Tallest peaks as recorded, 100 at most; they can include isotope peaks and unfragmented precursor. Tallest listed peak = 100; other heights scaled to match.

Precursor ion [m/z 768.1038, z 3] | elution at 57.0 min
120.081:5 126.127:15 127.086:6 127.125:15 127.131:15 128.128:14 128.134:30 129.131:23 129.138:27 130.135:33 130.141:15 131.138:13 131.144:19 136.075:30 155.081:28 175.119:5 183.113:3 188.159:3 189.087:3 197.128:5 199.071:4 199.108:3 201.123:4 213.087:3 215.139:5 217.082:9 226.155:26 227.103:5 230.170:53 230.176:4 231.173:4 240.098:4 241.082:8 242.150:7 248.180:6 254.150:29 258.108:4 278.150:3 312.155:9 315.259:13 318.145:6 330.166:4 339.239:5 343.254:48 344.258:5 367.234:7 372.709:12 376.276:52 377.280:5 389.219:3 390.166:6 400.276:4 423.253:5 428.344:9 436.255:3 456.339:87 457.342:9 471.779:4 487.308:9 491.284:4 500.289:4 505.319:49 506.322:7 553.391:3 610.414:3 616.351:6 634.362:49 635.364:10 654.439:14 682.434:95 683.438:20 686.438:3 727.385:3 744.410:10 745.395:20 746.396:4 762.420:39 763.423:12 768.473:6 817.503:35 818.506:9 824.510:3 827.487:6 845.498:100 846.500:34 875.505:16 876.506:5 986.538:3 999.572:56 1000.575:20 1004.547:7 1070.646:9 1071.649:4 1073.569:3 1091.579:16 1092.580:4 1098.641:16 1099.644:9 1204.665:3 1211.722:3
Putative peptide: (tmt)-LLPEYPGVLSEIQEEK(tmt)
Certainty: 99%
Modifications: a TMT 6/10/11-plex tag on the N-terminus and a TMT 6/10/11-plex tag on K16
Share of listed intensity explained: 92%
Backbone bonds with an ion: 14 of 15
Protein: Dihydrofolate reductase (Dhfr, Q920D2)
Organism: Rattus norvegicus
Measured neutral mass: 2301.290 Da
Residues the ladder does not order: P6-G7
Peak labels: reporter ion at 126.127, int PG-CO at 127.086, reporter ion at 127.125, reporter ion at 127.131, reporter ion at 128.128, reporter ion at 128.134, reporter ion at 129.131, reporter ion at 129.138, reporter ion at 130.135, reporter ion at 130.141, reporter ion at 131.138, reporter ion at 131.144, immonium Y at 136.075, int PG at 155.081, int LS-H2O at 183.113, int SE-CO at 189.087, int SE-H2O at 199.071, int PE-CO at 199.108, int LS at 201.123, int SE at 217.082, int PE at 227.103, tag ion at 230.170, tag ion isotope at 231.173, int QE-H2O at 240.098, int IQ at 242.150, int PGV at 254.150, int QE at 258.108, int LSE-H2O at 312.155, a1 at 315.259, int YPG at 318.145, int LSE at 330.166, b1 at 343.254, b1 isotope at 344.258, int PGVL at 367.234, y4-H2O^2+ at 372.709, y1 at 376.276, y1 isotope at 377.280, int PEY at 390.166, a2 at 428.344, b2 at 456.339, b2 isotope at 457.342, y2-H2O at 487.308, y2 at 505.319, y2 isotope at 506.322, b3 at 553.391, y3-H2O at 616.351, y3 at 634.362, y3 isotope at 635.364, a4 at 654.439, b4 at 682.434, b4 isotope at 683.438, y4-H2O at 744.410, y4-NH3 at 745.395, y4-NH3 isotope at 746.396, y4 at 762.420, y4 isotope at 763.423, a5 at 817.503, a5 isotope at 818.506, b5-H2O at 827.487, b5 at 845.498, b5 isotope at 846.500, y5 at 875.505, y5 isotope at 876.506, y6-H2O at 986.538, b7 at 999.572, b7 isotope at 1000.575, y6 at 1004.547, a8 at 1070.646, a8 isotope at 1071.649, y7-H2O at 1073.569, y7 at 1091.579, y7 isotope at 1092.580, b8 at 1098.641, b8 isotope at 1099.644, y8 at 1204.665, b9 at 1211.722

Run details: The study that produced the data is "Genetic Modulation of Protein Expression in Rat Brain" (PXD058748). The sample was prepared from Rattus norvegicus. Experimental condition: material: whole brain. Digestion enzyme: trypsin. How were the spectra acquired? On Orbitrap Fusion, using HCD.